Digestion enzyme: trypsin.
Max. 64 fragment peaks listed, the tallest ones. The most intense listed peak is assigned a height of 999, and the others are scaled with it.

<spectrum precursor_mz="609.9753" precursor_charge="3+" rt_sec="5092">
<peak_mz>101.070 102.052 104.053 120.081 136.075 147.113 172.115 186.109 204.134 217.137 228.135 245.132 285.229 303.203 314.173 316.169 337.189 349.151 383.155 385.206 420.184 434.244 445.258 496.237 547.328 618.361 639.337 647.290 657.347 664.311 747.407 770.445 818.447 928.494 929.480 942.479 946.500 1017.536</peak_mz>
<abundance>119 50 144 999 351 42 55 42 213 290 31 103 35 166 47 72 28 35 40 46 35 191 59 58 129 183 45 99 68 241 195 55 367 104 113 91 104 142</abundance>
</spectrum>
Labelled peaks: 147.11 y1, 204.13 y2, 303.20 y3, 434.24 y4, 547.33 y5, 618.36 y6, 747.41 y7, 818.45 y8, 946.50 y9, 1017.54 y10, 245.13 b2, 316.17 b3, 664.31 b6, 928.49 y9-H2O, 929.48 y9-NH3, 647.29 b6-NH3, 217.14 a2, 314.17 EAL internal, 349.15 SNF internal, 385.21 AEAL internal, 420.18 ASNF internal, 101.07 imm. Q, 104.05 imm. M, 120.08 imm. F
Leading candidate: MLASNFFAQAEALMVGK [0.99]
Modifications: none; Theoretical neutral mass: 1826.9059 Da; Share of listed intensity explained: 81%; Bonds covered: 13 of 16; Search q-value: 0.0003; Observed mass: 1826.904 Da; Residues whose order the peaks leave open: M1-L2, S4-F6